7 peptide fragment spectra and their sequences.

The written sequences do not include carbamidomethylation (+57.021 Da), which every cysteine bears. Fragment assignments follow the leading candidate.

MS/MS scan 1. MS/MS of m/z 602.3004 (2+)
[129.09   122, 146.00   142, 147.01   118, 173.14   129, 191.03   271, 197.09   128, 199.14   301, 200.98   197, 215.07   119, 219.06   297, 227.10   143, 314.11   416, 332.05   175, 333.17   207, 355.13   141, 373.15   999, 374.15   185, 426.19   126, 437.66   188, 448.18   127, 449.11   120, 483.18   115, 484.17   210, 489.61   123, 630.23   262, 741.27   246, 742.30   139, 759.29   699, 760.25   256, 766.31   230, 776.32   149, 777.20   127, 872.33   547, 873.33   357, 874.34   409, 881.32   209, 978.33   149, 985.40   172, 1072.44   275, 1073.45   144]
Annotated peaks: 147.01 = y1 +K | 373.15 = y3 +PE | 630.23 = y5 +EQ | 759.29 = y6 +E | 872.33 = y7 +I | 985.40 = y8 +L | 1072.44 = y9 +S | 219.06 = b2 +MS | 332.05 = b3 +L | 129.09 = y1-H2O | 355.13 = y3-H2O | 483.18 = y4-H2O | 741.27 = y6-H2O | 200.98 = b2-H2O | 314.11 = b3-H2O | 191.03 = a2 | 484.17 = y4-NH3 or y8-H2O²⁺ | 374.15 = y3 iso1 | 742.30 = y6-H2O iso1 | 760.25 = y6 iso1 | 873.33 = y7 iso1 | 1073.45 = y9 iso1
Top hit: MSLIEEQPEK - 99%
Mods: none
Precursor mass error: +0.8 ppm
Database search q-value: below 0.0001

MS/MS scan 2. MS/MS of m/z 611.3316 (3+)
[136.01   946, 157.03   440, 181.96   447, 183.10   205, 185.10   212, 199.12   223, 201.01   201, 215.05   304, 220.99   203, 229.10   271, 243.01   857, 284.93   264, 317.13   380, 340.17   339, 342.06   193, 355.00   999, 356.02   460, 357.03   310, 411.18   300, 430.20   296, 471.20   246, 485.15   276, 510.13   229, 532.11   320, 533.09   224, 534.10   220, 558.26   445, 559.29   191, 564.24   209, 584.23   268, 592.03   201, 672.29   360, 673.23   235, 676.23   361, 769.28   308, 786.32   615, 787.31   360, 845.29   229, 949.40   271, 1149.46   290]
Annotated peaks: 317.13 = y3 +GIK | 430.20 = y4 +L | 558.26 = y6 +GA | 672.29 = y7 +N | 786.32 = y8 +N | 949.40 = y9 +Y | 1149.46 = y11 +EA | 243.01 = b2 +LE | 485.15 = b4 +IE | 584.23 = b5 +V | 342.06 = b6²⁺ +V | 215.05 = a2 | 136.01 = Imm-Y | 559.29 = y6 iso1 | 787.31 = y8 iso1
Top hit: LEIEVVEAYNNGALGIK - 99%
Mods: none
Precursor mass error: +0.1 ppm
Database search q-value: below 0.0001

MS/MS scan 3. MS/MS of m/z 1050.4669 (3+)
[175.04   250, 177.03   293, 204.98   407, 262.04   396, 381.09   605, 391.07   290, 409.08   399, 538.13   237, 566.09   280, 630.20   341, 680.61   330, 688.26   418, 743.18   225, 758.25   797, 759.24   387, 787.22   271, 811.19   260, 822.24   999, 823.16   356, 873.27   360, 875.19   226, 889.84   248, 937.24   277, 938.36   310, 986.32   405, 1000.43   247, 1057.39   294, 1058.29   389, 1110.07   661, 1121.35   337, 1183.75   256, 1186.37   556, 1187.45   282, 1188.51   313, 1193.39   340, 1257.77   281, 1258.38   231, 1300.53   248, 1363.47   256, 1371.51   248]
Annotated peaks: 175.04 = y1 +R | 822.24 = y7 | 937.24 = y8 +D | 1121.35 = y10 +AL | 1363.47 = y12 +IE | 688.26 = y18³⁺ | 1371.51 = y24²⁺ | 204.98 = b2 +GF | 262.04 = b3 +G | 409.08 = b4 +F | 1193.39 = b22²⁺ | 391.07 = b4-H2O | 177.03 = a2 | 381.09 = a4 | 823.16 = y7 iso1
Top hit: GFGFVEM(+15.99)SSENEEQKAIEALDGAEWM(+15.99)GR - 90%
Mods: oxidation on M7 and oxidation on M26
Precursor mass error: +1.1 ppm
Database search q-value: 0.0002

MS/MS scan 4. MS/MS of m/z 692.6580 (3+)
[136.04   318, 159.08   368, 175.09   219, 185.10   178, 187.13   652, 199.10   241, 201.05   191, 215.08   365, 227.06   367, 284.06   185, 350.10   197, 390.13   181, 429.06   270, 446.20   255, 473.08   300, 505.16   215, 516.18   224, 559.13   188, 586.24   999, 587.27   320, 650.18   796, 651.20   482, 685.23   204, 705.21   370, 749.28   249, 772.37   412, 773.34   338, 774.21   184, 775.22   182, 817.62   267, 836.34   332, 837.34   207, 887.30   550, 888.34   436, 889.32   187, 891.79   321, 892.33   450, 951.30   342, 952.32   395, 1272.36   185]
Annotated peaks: 175.09 = y1 +R | 446.20 = y4 +GTL | 650.18 = y6 +GM(+15.99) | 749.28 = y7 +V | 836.34 = y8 +S | 187.13 = b2 +VS | 159.08 = a2 | 505.16 = b9-H2O²⁺ or b9-NH3²⁺ | 951.30 = b18²⁺ or y9 | 136.04 = Imm-Y | 837.34 = y8 iso1
Top hit: VSFDSPEYTVDSVGM(+15.99)GTLR - 90%
Mods: oxidation on M15
Precursor mass error: +0.2 ppm
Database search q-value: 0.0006

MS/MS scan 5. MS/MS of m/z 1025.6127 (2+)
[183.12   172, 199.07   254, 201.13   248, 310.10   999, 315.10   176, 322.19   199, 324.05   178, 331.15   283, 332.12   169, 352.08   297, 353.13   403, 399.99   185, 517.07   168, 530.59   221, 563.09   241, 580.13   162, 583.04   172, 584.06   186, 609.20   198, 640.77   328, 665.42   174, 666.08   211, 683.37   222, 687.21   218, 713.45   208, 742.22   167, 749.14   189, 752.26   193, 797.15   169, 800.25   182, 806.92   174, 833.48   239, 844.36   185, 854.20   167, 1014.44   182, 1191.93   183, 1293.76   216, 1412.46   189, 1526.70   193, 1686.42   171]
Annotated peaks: 331.15 = y3 +LAK | 844.36 = y8 | 1014.44 = y10 +AV | 1526.70 = y15 | 201.13 = b2 +SI | 1293.76 = b13 | 183.12 = b2-H2O | 563.09 = b6-H2O
Top hit: SIIPIGLLDNAVSIAEILAK - 90%
Mods: none
Precursor mass error: +1.1 ppm
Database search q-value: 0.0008

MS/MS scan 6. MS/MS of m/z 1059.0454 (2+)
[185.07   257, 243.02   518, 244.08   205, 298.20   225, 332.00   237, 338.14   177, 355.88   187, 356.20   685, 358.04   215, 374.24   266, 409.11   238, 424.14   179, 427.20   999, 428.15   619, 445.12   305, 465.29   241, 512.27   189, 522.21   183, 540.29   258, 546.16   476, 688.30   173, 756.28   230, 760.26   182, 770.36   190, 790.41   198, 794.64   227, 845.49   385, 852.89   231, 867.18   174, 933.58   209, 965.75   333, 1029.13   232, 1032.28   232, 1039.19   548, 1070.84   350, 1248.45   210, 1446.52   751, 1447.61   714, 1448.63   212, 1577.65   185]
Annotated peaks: 358.04 = y3 +NPK | 546.16 = y5 +ST | 760.26 = y7 +TI | 1248.45 = y12 | 1446.52 = y14 +PT | 1577.65 = y15 +M | 243.02 = b2 +EL | 356.20 = b3 +I | 427.20 = b4 +A | 540.29 = b5 +L | 338.14 = b3-H2O | 409.11 = b4-H2O | 522.21 = b5-H2O | 512.27 = a5 | 1447.61 = y14 iso1
Top hit: ELIALMPTDNTGTTISTNPK - 98%
Mods: none
Precursor mass error: +1.9 ppm
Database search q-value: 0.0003

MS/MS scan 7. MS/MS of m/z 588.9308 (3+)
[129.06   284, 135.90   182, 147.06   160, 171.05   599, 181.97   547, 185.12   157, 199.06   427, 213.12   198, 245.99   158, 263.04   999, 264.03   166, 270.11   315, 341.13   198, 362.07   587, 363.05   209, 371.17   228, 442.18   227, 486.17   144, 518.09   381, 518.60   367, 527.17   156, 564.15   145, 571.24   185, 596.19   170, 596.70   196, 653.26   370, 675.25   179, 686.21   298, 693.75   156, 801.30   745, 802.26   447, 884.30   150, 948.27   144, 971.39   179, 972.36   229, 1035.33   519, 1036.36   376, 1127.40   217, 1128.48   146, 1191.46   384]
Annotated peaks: 147.06 = y1 +K | 371.17 = y3 +SH | 442.18 = y4 +A | 571.24 = y5 +E | 686.21 = y6 +D | 801.30 = y7 +D | 948.27 = y8 +M(+15.99) | 1035.33 = y9 +S | 518.09 = y9²⁺ | 1191.46 = y11 +GV | 596.70 = y11²⁺ | 263.04 = b2 +DM(+15.99) | 362.07 = b3 +V | 129.06 = y1-H2O | 245.99 = b2-NH3 | 653.26 = y12²⁺ or b12-H2O²⁺ | 693.75 = y13-NH3²⁺ or y13-H2O²⁺ | 363.05 = b3 iso1 | 802.26 = y7 iso1 | 1036.36 = y9 iso1
Top hit: DM(+15.99)VVLGVSM(+15.99)DDEASHK - 99%
Mods: oxidation on M2 and oxidation on M9
Precursor mass error: -0.0 ppm
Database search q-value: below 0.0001

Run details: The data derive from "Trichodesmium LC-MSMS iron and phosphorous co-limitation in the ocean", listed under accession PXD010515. The biological source of the sample is Trichodesmium erythraeum IMS101. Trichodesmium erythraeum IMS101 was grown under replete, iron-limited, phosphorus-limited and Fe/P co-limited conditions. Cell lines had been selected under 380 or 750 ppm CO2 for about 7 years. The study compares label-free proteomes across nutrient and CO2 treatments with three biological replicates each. The proteins had been digested by trypsin. Source instrument: Orbitrap Fusion. Fragment m/z values are accurate only to about 0.5.